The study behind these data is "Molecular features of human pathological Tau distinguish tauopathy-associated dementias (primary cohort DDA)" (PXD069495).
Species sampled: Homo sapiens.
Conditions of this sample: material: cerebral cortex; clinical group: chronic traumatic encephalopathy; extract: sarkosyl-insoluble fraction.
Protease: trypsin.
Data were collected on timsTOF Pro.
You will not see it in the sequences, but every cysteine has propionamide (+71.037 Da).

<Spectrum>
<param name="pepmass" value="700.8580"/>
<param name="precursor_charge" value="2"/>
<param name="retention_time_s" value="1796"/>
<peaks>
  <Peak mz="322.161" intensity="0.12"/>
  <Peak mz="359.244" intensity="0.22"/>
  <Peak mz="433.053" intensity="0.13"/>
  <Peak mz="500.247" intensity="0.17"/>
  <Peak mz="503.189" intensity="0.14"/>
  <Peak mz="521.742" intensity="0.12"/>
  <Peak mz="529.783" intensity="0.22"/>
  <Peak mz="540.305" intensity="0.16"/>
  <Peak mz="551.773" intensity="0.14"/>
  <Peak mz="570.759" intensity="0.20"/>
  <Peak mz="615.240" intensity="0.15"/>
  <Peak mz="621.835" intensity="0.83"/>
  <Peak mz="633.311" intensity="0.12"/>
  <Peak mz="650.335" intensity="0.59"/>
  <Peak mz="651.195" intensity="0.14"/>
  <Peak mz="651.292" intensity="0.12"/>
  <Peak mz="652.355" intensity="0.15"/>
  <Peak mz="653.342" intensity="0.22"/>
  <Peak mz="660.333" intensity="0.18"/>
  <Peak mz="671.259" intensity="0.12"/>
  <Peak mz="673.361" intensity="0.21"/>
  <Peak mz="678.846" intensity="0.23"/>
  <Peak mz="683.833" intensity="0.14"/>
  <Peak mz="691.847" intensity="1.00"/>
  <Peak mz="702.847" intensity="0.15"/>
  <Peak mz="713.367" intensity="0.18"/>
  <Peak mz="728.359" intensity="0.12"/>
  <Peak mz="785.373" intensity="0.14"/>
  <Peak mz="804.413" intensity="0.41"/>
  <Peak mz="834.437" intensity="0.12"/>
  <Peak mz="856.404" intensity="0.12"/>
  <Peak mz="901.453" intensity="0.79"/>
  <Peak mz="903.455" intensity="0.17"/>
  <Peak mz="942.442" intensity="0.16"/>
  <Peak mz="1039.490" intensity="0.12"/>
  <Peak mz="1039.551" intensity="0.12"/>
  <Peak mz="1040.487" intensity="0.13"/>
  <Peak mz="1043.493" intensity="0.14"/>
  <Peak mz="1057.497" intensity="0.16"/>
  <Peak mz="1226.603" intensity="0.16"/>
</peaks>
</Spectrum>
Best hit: GTANRPMGAGEALR [0.99]
PTMs: none
Formula: C56H97N21O19S
Theoretical neutral mass: 1399.6990 Da
Explained intensity: 47%
Bond coverage: 8 of 13
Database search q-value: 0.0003
Protein's organism: Homo sapiens
Cleavage: one end was not made by the enzyme
Fragment annotation: 359.244 -> y3, 521.742 -> b11^2+, 621.835 -> y12^2+, 673.361 -> y7, 691.847 -> parent-H2O^2+, 728.359 -> b7, 785.373 -> b8, 804.413 -> y8, 856.404 -> b9, 901.453 -> y9, 1039.551 -> y10-H2O, 1226.603 -> b13